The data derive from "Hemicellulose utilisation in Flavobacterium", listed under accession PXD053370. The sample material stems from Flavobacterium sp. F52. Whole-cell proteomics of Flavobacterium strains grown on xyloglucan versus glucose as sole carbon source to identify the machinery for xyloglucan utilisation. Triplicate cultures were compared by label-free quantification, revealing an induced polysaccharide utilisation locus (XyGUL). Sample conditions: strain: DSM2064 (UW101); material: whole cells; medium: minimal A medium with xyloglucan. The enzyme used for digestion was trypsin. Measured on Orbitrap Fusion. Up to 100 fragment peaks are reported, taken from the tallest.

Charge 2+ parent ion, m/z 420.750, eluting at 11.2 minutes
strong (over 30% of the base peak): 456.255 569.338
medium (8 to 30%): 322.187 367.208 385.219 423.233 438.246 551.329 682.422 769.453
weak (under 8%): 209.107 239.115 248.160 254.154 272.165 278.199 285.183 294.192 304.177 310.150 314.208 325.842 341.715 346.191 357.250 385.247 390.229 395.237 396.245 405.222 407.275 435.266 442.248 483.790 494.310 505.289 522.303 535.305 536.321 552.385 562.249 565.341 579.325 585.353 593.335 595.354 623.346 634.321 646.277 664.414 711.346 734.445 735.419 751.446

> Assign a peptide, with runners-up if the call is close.
1. ASIIAHTK | firm

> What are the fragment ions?
y2: 248.160
y3: 385.219
y4: 456.255
y5: 569.338
y6: 682.422
y6^2: 341.715
y7: 769.453
b4: 385.247
b6: 593.335
y3-18: 367.208
y4-18: 438.246
y5-18: 551.329
y6-18: 664.414
y7-18: 751.446
a4: 357.250
a6: 565.341
HT internal: 239.115
AHT internal: 310.150
SII internal: 314.208
IAH internal: 322.187
IAHT internal: 423.233

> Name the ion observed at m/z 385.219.
The ion y3 accounts for m/z 385.219: the last 3 residues (HTK), charge 1+.

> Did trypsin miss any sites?
No missed cleavages.

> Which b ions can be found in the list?
b4 and b6.